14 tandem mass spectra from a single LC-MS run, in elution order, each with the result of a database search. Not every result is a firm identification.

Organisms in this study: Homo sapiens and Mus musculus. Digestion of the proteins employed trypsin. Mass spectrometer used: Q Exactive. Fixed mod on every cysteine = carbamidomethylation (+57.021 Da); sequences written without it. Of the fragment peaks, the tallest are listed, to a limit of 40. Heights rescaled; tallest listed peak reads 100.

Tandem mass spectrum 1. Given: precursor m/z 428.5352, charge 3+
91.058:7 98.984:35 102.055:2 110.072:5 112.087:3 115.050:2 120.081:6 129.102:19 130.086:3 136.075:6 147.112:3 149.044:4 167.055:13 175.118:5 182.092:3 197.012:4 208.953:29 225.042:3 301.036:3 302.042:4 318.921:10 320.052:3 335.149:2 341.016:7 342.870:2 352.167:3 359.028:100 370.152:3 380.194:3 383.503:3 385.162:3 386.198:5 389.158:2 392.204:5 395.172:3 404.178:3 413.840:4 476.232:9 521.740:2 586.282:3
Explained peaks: none made
Peptide call: unidentified

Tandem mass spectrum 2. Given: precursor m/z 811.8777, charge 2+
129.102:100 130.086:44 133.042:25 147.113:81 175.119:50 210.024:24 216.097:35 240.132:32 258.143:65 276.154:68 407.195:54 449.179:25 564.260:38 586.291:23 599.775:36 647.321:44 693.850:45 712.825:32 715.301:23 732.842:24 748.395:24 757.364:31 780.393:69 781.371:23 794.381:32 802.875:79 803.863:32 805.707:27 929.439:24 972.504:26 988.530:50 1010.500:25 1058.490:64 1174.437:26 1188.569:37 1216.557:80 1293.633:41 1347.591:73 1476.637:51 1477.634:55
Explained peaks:
ion	m/z
y1 +K	147.113
y2 +E	276.154
y3 +M	407.195
y14++	732.842
b8	757.364
b10 +AT	929.439
b11 +E	1058.490
b13 +SA	1216.557
b14 +M	1347.591
b15 +E	1476.637
y1-H2O	129.102
y1-NH3	130.086
y2-H2O	258.143
b12-H2O++	564.260
b13-H2O++	599.775
p-H2O++	802.875
b15 iso1	1477.634
Peptide call: SAAGNRAEATESAMEK (high, 90%)

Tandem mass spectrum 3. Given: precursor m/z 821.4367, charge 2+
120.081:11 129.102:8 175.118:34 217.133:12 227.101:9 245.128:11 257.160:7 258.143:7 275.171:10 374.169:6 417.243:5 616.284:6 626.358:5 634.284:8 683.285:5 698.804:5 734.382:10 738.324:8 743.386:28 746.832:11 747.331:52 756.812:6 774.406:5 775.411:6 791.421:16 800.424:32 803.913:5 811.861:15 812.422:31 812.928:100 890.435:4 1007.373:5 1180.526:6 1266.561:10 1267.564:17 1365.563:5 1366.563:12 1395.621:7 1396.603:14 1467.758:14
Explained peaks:
ion	m/z
y1 +R	175.118
y3 +LE	417.243
b5	626.358
b12	1467.758
b12++	734.382
p-H2O++	812.422
p-NH3++	812.928
Peptide call: VRQLERENAELER (high, 90%)

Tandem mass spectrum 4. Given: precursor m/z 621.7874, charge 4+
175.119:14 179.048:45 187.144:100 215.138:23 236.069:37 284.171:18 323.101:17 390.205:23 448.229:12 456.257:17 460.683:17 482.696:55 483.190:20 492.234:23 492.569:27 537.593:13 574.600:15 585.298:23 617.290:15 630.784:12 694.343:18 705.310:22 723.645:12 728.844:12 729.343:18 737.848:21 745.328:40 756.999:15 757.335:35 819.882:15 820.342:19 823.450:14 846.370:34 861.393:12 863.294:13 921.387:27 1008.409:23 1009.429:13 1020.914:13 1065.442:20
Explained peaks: none made
Peptide call: unknown

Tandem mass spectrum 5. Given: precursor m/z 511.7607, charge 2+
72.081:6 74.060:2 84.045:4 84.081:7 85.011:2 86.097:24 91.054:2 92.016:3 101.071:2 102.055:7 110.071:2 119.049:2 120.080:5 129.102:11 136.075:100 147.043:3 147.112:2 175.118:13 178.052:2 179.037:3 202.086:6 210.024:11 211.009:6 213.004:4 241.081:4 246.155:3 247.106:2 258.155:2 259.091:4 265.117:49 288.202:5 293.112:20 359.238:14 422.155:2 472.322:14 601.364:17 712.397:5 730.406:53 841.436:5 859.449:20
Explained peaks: none made
Peptide call: unknown

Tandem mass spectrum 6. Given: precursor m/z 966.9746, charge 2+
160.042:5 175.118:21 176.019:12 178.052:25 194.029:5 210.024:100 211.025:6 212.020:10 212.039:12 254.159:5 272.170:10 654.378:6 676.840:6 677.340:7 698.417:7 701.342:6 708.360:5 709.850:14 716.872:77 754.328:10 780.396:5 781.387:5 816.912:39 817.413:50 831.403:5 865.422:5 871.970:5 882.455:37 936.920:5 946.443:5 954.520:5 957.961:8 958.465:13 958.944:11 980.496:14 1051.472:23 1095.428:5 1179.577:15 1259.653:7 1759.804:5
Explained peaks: none made
Peptide call: unknown

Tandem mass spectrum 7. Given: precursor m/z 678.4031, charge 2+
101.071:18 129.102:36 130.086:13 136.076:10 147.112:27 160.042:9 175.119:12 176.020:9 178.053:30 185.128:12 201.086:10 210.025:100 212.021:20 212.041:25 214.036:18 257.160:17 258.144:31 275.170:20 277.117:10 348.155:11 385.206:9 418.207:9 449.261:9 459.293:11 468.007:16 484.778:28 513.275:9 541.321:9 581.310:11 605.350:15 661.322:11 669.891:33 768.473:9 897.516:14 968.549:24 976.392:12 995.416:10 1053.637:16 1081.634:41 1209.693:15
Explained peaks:
ion	m/z
y1 +K	147.112
y2 +Q	275.170
y4 +AI	459.293
b7	768.473
b8 +E	897.516
b8++	449.261
b9 +A	968.549
b9++	484.778
b10 +I	1081.634
b10++	541.321
b11 +Q	1209.693
b11++	605.350
y1-H2O	129.102
y1-NH3	130.086
y2-H2O	257.160
y2-NH3	258.144
y7-NH3++	385.206
a10	1053.637
p-NH3++	669.891
internal AI	185.128
internal EA	201.086
Q immonium	101.071
Peptide call: TKLRATPEAIQK (high, 90%)

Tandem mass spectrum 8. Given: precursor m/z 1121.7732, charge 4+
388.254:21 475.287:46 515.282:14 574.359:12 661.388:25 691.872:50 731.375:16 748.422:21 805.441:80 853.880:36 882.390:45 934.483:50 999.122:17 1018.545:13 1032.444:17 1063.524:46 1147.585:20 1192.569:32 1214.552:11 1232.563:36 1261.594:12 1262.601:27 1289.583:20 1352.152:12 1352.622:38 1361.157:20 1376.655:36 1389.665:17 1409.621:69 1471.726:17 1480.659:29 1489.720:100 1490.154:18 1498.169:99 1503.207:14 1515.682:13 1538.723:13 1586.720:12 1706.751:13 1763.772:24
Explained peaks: none made
Peptide call: no reliable match

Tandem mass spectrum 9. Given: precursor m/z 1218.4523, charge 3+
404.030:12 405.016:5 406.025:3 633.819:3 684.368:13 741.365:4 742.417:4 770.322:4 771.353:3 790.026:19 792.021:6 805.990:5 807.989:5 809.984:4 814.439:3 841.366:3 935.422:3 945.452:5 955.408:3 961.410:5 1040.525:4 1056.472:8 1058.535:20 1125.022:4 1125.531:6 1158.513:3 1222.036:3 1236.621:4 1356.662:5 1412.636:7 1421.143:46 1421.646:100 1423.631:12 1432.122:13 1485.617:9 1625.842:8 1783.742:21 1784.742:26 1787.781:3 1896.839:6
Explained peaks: none made
Peptide call: no reliable match

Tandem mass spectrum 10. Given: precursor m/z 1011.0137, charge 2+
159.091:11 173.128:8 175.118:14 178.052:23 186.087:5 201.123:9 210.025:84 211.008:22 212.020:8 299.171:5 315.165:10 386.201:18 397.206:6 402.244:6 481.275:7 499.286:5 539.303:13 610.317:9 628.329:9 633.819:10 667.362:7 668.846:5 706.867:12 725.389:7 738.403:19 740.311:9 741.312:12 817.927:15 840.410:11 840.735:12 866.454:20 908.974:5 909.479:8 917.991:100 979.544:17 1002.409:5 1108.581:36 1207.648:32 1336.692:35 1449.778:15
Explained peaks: none made
Peptide call: no reliable match

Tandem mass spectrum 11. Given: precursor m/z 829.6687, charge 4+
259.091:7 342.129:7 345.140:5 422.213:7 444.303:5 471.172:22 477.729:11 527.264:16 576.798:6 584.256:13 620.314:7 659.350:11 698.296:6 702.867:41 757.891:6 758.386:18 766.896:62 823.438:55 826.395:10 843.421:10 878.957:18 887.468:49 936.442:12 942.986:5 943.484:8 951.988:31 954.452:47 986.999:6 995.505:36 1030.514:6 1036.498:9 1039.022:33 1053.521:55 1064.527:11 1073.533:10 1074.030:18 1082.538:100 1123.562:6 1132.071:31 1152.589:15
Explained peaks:
ion	m/z
y3 +LRR	444.303
y10++	659.350
y11++ +S	702.867
y12++ +Q	766.896
y13++ +L	823.438
y14++ +Q	887.468
y15++ +E	951.988
y16++ +S	995.505
y17++ +S	1039.022
y18++ +S	1082.538
y19++ +V	1132.071
b3 +(pyro)-QTE	342.129
b4 +E	471.172
b5 +L	584.256
b6 +N	698.296
b7 +K	826.395
b8 +Q	954.452
b8++	477.729
b9 +V	1053.521
b9++	527.264
b10 +V	1152.589
b10++	576.798
b11++ +S	620.314
y12-H2O++	757.891
y12-NH3++	758.386
y14-NH3++	878.957
y15-H2O++	942.986
y16-NH3++	986.999
y17-NH3++	1030.514
y18-H2O++	1073.533
y18-NH3++	1074.030
y19-NH3++	1123.562
b8-H2O	936.442
b9-NH3	1036.498
internal EE	259.091
internal SEQ	345.140
y15-H2O++ iso1	943.484
Peptide call: (pyro)-QTEELNKQVVSSSEQLQSCQTEIIELRR (very high, 99%)

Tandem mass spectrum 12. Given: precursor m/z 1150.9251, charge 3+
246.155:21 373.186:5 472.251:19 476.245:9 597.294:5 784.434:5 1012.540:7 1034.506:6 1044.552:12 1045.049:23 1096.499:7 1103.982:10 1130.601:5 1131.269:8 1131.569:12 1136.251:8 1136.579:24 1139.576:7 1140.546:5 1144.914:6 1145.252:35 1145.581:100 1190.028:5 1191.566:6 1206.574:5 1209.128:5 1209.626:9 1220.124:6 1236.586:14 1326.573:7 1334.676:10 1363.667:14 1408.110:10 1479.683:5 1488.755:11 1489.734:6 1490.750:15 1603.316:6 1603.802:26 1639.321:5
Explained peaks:
ion	m/z
y2 +AR	246.155
y4 +TE	476.245
y9	1034.506
y12 +SLE	1363.667
y21++	1220.124
y26++	1490.750
b7	784.434
b9 +VE	1012.540
b18++	1044.552
b21++ +SLE	1209.128
b28++	1603.316
y29-NH3++	1639.321
p-H2O+++	1144.914
p-NH3+++	1145.252
internal LRDS	472.251
b18++ iso1	1045.049
p-NH3+++ iso1	1145.581
b21++ iso1	1209.626
Peptide call: RTVNALEVELQAQHNLRDSLENTLTETEAR (low, 60%)

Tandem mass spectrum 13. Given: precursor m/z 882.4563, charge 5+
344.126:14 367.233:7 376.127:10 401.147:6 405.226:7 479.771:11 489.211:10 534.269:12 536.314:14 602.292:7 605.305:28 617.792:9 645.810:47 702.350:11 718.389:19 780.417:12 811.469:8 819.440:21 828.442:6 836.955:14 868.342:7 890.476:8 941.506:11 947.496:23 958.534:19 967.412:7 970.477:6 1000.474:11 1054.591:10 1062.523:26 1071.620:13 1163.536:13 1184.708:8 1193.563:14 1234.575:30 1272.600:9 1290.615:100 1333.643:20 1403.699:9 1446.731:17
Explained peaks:
ion	m/z
y3 +VMR	405.226
y4 +E	534.269
y5 +A	605.305
y6 +L	718.389
y7 +T	819.440
y8 +A	890.476
y9 +G	947.496
y10 +D	1062.523
y11 +M	1193.563
y12 +P	1290.615
y12++	645.810
y13 +L	1403.699
y13++	702.350
b8	811.469
b9 +F	958.534
b9++	479.771
b10 +L	1071.620
b10++	536.314
b11 +L	1184.708
b14++ +SCQ	780.417
b15++ +I	836.955
y12-H2O	1272.600
b9-NH3	941.506
b10-NH3	1054.591
b15-NH3++	828.442
internal PMD	344.126
internal PGLV	367.233
internal SCQ	376.127
internal PMDG	401.147
internal LSCQ	489.211
Peptide call: QLLKDAAAFLLSCQIPGLVKDCTEYAVLPMDGATLAEVMR (high, 90%)

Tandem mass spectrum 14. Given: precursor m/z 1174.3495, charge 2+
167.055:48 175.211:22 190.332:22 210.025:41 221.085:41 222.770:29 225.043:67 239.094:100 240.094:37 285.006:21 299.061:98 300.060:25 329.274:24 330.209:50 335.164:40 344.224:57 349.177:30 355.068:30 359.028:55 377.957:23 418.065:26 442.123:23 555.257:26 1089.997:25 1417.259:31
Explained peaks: none made
Peptide call: no confident match